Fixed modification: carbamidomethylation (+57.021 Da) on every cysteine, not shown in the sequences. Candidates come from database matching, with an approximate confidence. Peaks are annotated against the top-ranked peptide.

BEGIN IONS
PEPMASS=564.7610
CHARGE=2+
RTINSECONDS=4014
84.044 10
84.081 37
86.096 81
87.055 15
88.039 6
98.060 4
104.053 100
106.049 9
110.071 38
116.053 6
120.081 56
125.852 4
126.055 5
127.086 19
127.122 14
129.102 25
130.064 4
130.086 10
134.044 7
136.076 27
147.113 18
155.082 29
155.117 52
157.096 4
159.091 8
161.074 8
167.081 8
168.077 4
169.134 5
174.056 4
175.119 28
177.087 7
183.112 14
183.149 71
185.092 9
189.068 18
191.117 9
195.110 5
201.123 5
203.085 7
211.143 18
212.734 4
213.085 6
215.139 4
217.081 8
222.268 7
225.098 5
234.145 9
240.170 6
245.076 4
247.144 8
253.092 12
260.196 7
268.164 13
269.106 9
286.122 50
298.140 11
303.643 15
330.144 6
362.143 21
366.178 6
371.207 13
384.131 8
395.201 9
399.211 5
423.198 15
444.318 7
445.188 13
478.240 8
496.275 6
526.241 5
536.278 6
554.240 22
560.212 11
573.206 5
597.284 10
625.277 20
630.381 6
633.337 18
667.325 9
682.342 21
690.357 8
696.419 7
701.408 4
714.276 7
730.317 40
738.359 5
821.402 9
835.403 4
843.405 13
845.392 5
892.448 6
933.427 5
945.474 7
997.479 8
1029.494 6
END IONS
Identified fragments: imm L/I 86.096 | y1-H2O 88.039 | imm M 104.053 | y1 106.049 | imm H 110.071 | a2 161.074 | y2 177.087 | b2 189.068 | int GPL 268.164 | b3 286.122 | int LDH 366.178 | int DHM 384.131 | b4 399.211 | int GLDH 423.198 | y4 445.188 | int PLGLD 496.275 | y5 560.212 | int PLGLDH 633.337 | y7 730.317 | b8 821.402 | y8 843.405 | y10 997.479
Assignment: MGPLGLDHMAS
Conf.: almost certain, 99%
Molecular formula: C47H77N13O15S2 | Theoretical neutral mass: 1127.5104 Da | Precursor error: -2.6 ppm | Explained intensity: 35% | Backbone bonds with an ion: 9 of 10 | Taxon: Homo sapiens | Residues whose order the peaks leave open: G5-L6

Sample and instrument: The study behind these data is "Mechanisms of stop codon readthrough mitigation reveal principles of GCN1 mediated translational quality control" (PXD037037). Organisms in this study: Caenorhabditis elegans and Homo sapiens. Proteolytic enzyme: trypsin. These are HCD spectra acquired on Q Exactive HF.